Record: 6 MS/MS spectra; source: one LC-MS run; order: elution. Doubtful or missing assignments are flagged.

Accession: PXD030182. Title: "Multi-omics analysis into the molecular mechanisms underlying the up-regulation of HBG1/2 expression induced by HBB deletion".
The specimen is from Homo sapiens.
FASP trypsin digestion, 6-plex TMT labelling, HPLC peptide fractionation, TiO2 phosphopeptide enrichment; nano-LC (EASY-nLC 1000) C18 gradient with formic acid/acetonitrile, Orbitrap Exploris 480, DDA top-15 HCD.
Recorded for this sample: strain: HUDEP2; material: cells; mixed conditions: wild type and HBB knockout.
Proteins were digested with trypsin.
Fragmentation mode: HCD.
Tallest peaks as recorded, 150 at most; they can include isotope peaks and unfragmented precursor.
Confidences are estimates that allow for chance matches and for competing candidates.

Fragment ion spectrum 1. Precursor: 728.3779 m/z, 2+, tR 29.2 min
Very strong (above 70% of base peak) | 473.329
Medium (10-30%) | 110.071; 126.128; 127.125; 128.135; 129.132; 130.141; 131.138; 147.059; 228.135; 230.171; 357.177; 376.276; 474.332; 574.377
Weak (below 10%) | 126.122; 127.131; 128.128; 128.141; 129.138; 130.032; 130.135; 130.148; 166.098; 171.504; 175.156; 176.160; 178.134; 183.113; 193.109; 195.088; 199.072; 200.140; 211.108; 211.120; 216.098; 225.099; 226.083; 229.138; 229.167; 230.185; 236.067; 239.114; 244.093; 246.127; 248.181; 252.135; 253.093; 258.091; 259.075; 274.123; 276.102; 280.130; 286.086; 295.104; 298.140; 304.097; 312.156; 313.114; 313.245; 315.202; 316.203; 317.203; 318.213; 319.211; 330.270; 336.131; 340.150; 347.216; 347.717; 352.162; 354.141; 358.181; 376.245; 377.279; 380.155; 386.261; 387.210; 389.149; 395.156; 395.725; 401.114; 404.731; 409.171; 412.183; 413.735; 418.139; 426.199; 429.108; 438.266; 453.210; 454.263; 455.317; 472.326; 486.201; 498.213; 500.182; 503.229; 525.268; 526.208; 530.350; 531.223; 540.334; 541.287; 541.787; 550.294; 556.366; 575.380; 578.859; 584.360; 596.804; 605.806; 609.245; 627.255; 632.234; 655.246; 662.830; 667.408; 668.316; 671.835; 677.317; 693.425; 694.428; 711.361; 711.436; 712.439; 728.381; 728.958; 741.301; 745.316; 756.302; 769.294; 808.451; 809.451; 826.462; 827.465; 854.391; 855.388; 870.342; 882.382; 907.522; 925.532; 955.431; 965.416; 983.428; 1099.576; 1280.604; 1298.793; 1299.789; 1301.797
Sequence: LNEC[+71.0371]VDHTPK[+229.1629]
Confidence: probable
Identified fragments:
- immonium H, 110.071
- reporter ion, 126.122
- reporter ion, 126.128
- reporter ion, 127.125
- reporter ion, 127.131
- reporter ion, 128.128
- reporter ion, 128.135
- reporter ion, 128.141
- reporter ion, 129.132
- reporter ion, 129.138
- reporter ion, 130.135
- reporter ion, 130.141
- reporter ion, 130.148
- reporter ion, 131.138
- a2, 200.140
- b2-NH3, 211.108
- internal HT-CO, 211.120
- internal NE-CO, 216.098
- internal DH-CO, 225.099
- internal NE-H2O, 226.083
- b2, 228.135
- b2 13C, 229.138
- whole tag, 230.171
- internal HT, 239.114
- internal NE, 244.093
- internal C[+71.0371]V-CO, 246.127
- internal DH, 253.093
- internal C[+71.0371]V, 274.123
- internal EC[+71.0371]-CO, 276.102
- internal EC[+71.0371]-H2O, 286.086
- internal EC[+71.0371], 304.097
- internal DHT-H2O, 336.131
- b3-NH3, 340.150
- internal VDH, 352.162
- internal DHT, 354.141
- b3, 357.177
- b3 13C, 358.181
- y1, 376.276
- y1 13C, 377.279
- internal C[+71.0371]VD, 389.149
- y5-H2O²⁺, 404.731
- y5²⁺, 413.735
- internal NEC[+71.0371], 418.139
- internal VDHT, 453.210
- y6-H2O²⁺, 454.263
- y2-H2O, 455.317
- y2, 473.329
- y2 13C, 474.332
- a4, 503.229
- internal C[+71.0371]VDH, 526.208
- b4, 531.223
- y7-H2O²⁺, 541.287
- y7-H2O²⁺ 13C, 541.787
- y7²⁺, 550.294
- y3-H2O, 556.366
- y3, 574.377
- y3 13C, 575.380
- y8-H2O²⁺, 605.806
- y9-H2O²⁺, 662.830
- y9²⁺, 671.835
- y4-H2O, 693.425
- y4-H2O 13C, 694.428
- y4, 711.436
- y4 13C, 712.439
- precursor²⁺, 728.381
- b6, 745.316
- y5-H2O, 808.451
- y5-H2O 13C, 809.451
- y5, 826.462
- y5 13C, 827.465
- b7, 882.382
- y6-H2O, 907.522
- y6, 925.532
- a8, 955.431
- b8-H2O, 965.416
- b8, 983.428
- y7, 1099.576

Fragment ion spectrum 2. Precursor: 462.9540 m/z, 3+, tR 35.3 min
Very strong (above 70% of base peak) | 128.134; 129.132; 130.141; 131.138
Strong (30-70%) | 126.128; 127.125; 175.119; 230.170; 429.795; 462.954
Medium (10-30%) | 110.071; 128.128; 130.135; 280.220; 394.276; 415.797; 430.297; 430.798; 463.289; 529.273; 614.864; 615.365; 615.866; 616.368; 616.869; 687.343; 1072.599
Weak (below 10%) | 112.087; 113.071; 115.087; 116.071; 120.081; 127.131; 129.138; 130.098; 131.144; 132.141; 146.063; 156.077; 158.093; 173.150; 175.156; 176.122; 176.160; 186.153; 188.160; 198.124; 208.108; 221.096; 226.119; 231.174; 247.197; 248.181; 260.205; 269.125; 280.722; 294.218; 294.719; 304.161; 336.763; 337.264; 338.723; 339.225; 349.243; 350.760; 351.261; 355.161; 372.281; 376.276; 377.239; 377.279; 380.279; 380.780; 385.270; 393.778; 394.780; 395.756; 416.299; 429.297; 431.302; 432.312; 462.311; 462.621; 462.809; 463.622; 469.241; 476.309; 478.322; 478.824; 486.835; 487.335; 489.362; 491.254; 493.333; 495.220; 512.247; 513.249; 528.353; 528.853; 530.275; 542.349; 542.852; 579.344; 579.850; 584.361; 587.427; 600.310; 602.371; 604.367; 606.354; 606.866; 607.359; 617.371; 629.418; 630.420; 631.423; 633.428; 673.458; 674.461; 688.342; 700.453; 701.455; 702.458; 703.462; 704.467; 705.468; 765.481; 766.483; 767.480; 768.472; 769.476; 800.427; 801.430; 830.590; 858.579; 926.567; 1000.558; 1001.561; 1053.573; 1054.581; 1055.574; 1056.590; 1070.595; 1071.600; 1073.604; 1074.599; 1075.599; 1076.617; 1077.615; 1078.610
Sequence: (+229.16)-K(+229.16)ISAPQER
Confidence: secure
Mods: a TMT 6/10/11-plex tag on the N-terminus and a TMT 6/10/11-plex tag on K1 | Elemental formula: C55[13C]8H109N15[15N]2O17 | Calculated mass: 1385.8396 Da | Peptide ends: one end was not made by the enzyme
Identified fragments:
- immonium R-NH3, 112.087
- reporter ion, 126.128
- reporter ion, 127.125
- reporter ion, 127.131
- reporter ion, 128.128
- reporter ion, 128.134
- reporter ion, 129.132
- reporter ion, 129.138
- reporter ion, 130.135
- reporter ion, 130.141
- reporter ion, 131.138
- reporter ion, 131.144
- reporter ion 13C, 132.141
- y1-NH3, 158.093
- y1, 175.119
- y1 13C, 176.122
- whole tag, 230.170
- whole tag 13C, 231.174
- b1²⁺, 294.218
- b1²⁺ 13C, 294.719
- y2, 304.161
- b2²⁺, 350.760
- b2²⁺ 13C, 351.261
- internal PQE, 355.161
- b3-H2O²⁺, 385.270
- b3²⁺, 394.276
- b3²⁺ 13C, 394.780
- b4²⁺, 429.795
- b4²⁺ 13C, 430.297
- b4²⁺ 13C2, 430.798
- b4²⁺ 13C3, 431.302
- precursor³⁺, 462.954
- precursor³⁺ 13C, 463.289
- precursor³⁺ 13C2, 463.622
- b5²⁺, 478.322
- b5²⁺ 13C, 478.824
- y4-NH3, 512.247
- y4-NH3 13C, 513.249
- y4, 529.273
- y4 13C, 530.275
- b6²⁺, 542.349
- b6²⁺ 13C, 542.852
- b1, 587.427
- y5, 600.310
- b7²⁺, 606.866
- y6, 687.343
- y6 13C, 688.342
- y7, 800.427
- y7 13C, 801.430
- a4, 830.590
- b4, 858.579

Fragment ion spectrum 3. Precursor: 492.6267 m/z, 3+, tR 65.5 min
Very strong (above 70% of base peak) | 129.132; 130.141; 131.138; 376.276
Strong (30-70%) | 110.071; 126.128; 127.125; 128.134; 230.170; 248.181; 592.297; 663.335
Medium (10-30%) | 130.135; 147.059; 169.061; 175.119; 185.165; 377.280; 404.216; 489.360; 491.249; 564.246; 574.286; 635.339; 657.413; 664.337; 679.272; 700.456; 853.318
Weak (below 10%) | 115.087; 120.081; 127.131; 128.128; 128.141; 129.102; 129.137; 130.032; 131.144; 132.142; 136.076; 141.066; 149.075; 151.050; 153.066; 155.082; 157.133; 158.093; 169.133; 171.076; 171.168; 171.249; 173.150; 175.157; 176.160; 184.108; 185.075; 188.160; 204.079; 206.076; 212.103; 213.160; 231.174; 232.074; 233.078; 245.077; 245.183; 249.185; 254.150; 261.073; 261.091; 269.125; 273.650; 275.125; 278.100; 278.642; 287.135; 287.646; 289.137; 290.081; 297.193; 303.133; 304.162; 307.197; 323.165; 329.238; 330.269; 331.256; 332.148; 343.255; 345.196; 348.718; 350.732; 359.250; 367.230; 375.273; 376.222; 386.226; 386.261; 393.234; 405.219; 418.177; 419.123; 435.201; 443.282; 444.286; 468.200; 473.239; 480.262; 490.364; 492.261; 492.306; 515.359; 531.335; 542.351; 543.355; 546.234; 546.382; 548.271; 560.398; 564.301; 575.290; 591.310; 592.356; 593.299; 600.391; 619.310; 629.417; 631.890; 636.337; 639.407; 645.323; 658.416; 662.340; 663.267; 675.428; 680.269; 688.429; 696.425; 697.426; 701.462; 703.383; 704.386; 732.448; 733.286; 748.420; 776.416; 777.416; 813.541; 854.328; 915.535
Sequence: [+229.1629]-C[+71.0371]STAIAT[-18.0106]GLK[+229.1629]
Confidence: uncertain
Identified fragments:
- reporter ion, 126.128
- reporter ion, 127.125
- reporter ion, 127.131
- reporter ion, 128.128
- reporter ion, 128.134
- reporter ion, 128.141
- reporter ion, 129.132
- reporter ion, 129.137
- reporter ion, 130.135
- reporter ion, 130.141
- reporter ion, 131.138
- reporter ion, 131.144
- reporter ion 13C, 132.142
- internal AT[-18.0106]G, 212.103
- whole tag, 230.170
- whole tag 13C, 231.174
- y2²⁺, 245.183
- internal T[-18.0106]GL, 254.150
- y5²⁺, 350.732
- y1-NH3, 359.250
- a1, 376.222
- y1, 376.276
- y1 13C, 377.280
- b1, 404.216
- b1 13C, 405.219
- b2-H2O, 473.239
- y2, 489.360
- y2 13C, 490.364
- y3, 546.382
- a3, 564.301
- b3-H2O, 574.286
- b3-H2O 13C, 575.290
- b3, 592.297
- b3 13C, 593.299
- y4, 629.417
- a4, 635.339
- a4 13C, 636.337
- b4-H2O, 645.323
- b4, 663.335
- b4 13C, 664.337
- y5, 700.456
- y5 13C, 701.462
- a5, 748.420
- b5, 776.416
- b5 13C, 777.416
- y6, 813.541

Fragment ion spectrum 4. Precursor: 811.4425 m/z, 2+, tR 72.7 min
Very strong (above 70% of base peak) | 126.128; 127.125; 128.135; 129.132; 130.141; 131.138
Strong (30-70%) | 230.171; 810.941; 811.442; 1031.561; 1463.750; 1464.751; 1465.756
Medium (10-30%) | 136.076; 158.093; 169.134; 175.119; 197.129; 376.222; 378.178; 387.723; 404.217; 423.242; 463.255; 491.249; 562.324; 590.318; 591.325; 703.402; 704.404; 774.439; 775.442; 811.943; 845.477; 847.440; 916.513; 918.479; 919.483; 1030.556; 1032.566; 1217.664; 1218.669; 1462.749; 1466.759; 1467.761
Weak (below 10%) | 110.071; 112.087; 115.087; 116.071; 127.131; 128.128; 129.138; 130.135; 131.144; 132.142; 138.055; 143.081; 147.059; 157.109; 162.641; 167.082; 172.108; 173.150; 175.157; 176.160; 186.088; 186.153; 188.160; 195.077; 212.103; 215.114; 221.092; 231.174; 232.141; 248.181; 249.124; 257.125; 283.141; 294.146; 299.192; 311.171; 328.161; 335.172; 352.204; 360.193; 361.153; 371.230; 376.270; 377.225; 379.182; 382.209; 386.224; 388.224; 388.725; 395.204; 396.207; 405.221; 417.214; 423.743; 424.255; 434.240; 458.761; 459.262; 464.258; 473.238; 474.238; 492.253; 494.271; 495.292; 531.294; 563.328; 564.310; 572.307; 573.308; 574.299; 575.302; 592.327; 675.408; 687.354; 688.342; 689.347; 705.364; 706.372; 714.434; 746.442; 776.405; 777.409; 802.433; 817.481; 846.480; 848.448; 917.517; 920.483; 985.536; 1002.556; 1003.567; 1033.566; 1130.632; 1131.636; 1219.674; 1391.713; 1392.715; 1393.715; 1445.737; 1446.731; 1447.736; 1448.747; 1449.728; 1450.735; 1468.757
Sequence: [+229.1629]-C[+71.0371]SVLAAANPVYGR isolated at M+1
Confidence: probable
Identified fragments:
- immonium R-NH3, 112.087
- internal AA-CO, 115.087
- reporter ion, 126.128
- reporter ion, 127.125
- reporter ion, 127.131
- reporter ion, 128.128
- reporter ion, 128.135
- reporter ion, 129.132
- reporter ion, 129.138
- reporter ion, 130.135
- reporter ion, 130.141
- reporter ion, 131.138
- reporter ion, 131.144
- reporter ion 13C, 132.142
- immonium Y, 136.076
- internal AA, 143.081
- y1-H2O, 157.109
- y1-NH3, 158.093
- internal PV-CO, 169.134
- y1, 175.119
- internal AN, 186.088
- internal PV, 197.129
- internal NP, 212.103
- y2-NH3, 215.114
- internal YG, 221.092
- whole tag, 230.171
- whole tag 13C, 231.174
- y2, 232.141
- internal AAN, 257.125
- internal ANP, 283.141
- internal NPV, 311.171
- internal AAAN, 328.161
- internal PVY, 360.193
- internal SVLA, 371.230
- a1, 376.222
- a1 13C, 377.225
- y3-NH3, 378.178
- y3-NH3 13C, 379.182
- internal ANPV, 382.209
- y3, 395.204
- y3 13C, 396.207
- b1, 404.217
- b1 13C, 405.221
- internal PVYG, 417.214
- a2, 463.255
- a2 13C, 464.258
- b2-H2O, 473.238
- internal NPVY, 474.238
- b2, 491.249
- b2 13C, 492.253
- y4, 494.271
- a3, 562.324
- a3 13C, 563.328
- b3-H2O, 572.307
- b3-H2O 13C, 573.308
- y5-NH3, 574.299
- y5-NH3 13C, 575.302
- b3, 590.318
- b3 13C, 591.325
- b3 13C2, 592.327
- a4, 675.408
- y6-NH3, 688.342
- y6-NH3 13C, 689.347
- b4, 703.402
- b4 13C, 704.404
- y6, 705.364
- y6 13C, 706.372
- a5, 746.442
- b5, 774.439
- b5 13C, 775.442
- y7, 776.405
- y7 13C, 777.409
- precursor-NH3²⁺, 802.433
- precursor²⁺, 810.941
- precursor²⁺ 13C, 811.442
- precursor²⁺ 13C2, 811.943
- a6, 817.481
- b6, 845.477
- b6 13C, 846.480
- y8, 847.440
- y8 13C, 848.448
- b7, 916.513
- b7 13C, 917.517
- y9, 918.479
- y9 13C, 919.483
- y9 13C2, 920.483
- a8, 1002.556
- a8 13C, 1003.567
- b8, 1030.556
- y10, 1031.561
- y10 13C, 1032.566
- y10 13C2, 1033.566
- y11, 1130.632
- y11 13C, 1131.636
- y12, 1217.664
- y12 13C, 1218.669
- y12 13C2, 1219.674

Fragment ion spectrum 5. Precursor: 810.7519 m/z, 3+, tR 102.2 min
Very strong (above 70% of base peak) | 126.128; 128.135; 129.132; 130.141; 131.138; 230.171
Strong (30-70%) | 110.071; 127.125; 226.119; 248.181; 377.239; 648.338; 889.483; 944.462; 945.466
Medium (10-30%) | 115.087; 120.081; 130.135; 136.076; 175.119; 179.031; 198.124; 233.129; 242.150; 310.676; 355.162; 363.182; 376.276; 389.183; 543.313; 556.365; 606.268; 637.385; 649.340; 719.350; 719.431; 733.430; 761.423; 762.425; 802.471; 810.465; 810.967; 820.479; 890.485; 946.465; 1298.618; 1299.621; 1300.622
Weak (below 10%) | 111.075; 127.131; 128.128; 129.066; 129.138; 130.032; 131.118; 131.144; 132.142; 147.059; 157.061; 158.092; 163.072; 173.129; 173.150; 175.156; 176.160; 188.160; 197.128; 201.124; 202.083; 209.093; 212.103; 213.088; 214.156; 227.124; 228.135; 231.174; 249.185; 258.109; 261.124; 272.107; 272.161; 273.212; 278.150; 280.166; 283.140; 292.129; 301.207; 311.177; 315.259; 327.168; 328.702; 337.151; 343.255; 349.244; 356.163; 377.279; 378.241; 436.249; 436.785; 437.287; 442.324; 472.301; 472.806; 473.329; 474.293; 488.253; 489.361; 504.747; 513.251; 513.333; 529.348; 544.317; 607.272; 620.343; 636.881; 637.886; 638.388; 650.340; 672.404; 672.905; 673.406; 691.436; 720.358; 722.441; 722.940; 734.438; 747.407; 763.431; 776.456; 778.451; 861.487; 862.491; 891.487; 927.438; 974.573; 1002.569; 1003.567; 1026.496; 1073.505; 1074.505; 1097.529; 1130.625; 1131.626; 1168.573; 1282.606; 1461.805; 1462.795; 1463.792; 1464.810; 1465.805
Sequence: [+229.1629]-FPC[+71.0371]LQLQPQEPQIGGEGMR isolated at M+2
Confidence: probable
Identified fragments:
- immonium F, 120.081
- reporter ion, 126.128
- reporter ion, 127.125
- reporter ion, 127.131
- reporter ion, 128.128
- reporter ion, 128.135
- reporter ion, 129.132
- reporter ion, 129.138
- reporter ion, 130.135
- reporter ion, 130.141
- reporter ion, 131.138
- reporter ion, 131.144
- reporter ion 13C, 132.142
- y1-NH3, 158.092
- y1, 175.119
- internal IGG, 228.135
- whole tag, 230.171
- whole tag 13C, 231.174
- internal PQE-H2O, 337.151
- a1, 349.244
- internal PQE, 355.162
- internal PQE 13C, 356.163
- y3, 363.182
- b1, 377.239
- b1 13C, 378.241
- b2, 474.293
- internal PC[+71.0371]LQ, 513.251
- y6, 606.268
- y6 13C, 607.272
- a3, 620.343
- b3, 648.338
- b3 13C, 649.340
- b3 13C2, 650.340
- y7, 719.350
- y7 13C, 720.358
- a4, 733.430
- a4 13C, 734.438
- b4, 761.423
- b4 13C, 762.425
- b4 13C2, 763.431
- a5, 861.487
- a5 13C, 862.491
- b5, 889.483
- b5 13C, 890.485
- b5 13C2, 891.487
- y9-NH3, 927.438
- y9, 944.462
- y9 13C, 945.466
- y9 13C2, 946.465
- a6, 974.573
- b6, 1002.569
- b6 13C, 1003.567
- y18²⁺, 1026.496
- y10, 1073.505
- y10 13C, 1074.505
- b7, 1130.625
- b7 13C, 1131.626
- y12, 1298.618
- y12 13C, 1299.621
- y12 13C2, 1300.622

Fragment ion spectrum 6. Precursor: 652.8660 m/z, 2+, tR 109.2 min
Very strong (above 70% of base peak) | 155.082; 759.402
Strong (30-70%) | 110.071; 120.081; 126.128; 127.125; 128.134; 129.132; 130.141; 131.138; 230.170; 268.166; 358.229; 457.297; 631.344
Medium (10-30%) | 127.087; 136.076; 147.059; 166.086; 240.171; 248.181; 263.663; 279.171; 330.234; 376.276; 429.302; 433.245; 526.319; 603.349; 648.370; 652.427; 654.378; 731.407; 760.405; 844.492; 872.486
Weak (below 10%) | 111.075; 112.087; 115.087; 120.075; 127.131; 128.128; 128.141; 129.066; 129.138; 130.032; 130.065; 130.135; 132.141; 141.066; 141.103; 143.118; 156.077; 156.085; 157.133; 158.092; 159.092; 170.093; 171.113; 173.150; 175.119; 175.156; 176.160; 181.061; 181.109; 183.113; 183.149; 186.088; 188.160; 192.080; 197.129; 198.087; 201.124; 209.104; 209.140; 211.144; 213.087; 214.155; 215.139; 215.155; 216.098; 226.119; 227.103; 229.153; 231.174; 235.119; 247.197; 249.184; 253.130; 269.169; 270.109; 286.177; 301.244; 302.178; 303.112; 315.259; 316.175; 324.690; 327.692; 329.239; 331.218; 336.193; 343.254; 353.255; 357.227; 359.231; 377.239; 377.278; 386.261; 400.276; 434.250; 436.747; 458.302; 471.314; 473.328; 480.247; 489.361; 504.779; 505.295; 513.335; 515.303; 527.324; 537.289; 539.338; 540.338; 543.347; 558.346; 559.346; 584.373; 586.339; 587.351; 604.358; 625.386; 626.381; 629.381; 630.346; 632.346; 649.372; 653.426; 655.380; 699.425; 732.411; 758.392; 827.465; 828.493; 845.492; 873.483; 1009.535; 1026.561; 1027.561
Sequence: [+229.1629]-QVC[+71.0371]QLPGLF
Confidence: probable
Identified fragments:
- immonium F, 120.081
- reporter ion, 126.128
- reporter ion, 127.125
- reporter ion, 127.131
- reporter ion, 128.128
- reporter ion, 128.134
- reporter ion, 128.141
- reporter ion, 129.132
- reporter ion, 129.138
- reporter ion, 130.135
- reporter ion, 130.141
- reporter ion, 131.138
- reporter ion 13C, 132.141
- y1, 166.086
- whole tag, 230.170
- whole tag 13C, 231.174
- internal LPG, 268.166
- internal LPG 13C, 269.169
- y2, 279.171
- a1, 330.234
- y3, 336.193
- b1, 358.229
- b1 13C, 359.231
- a2, 429.302
- y4, 433.245
- y4 13C, 434.250
- b2, 457.297
- b2 13C, 458.302
- a3, 603.349
- b3, 631.344
- b3 13C, 632.346
- a4, 731.407
- a4 13C, 732.411
- b4, 759.402
- b4 13C, 760.405
- a5, 844.492
- a5 13C, 845.492
- b5, 872.486
- b5 13C, 873.483
- b7-NH3, 1009.535
- b7, 1026.561
- b7 13C, 1027.561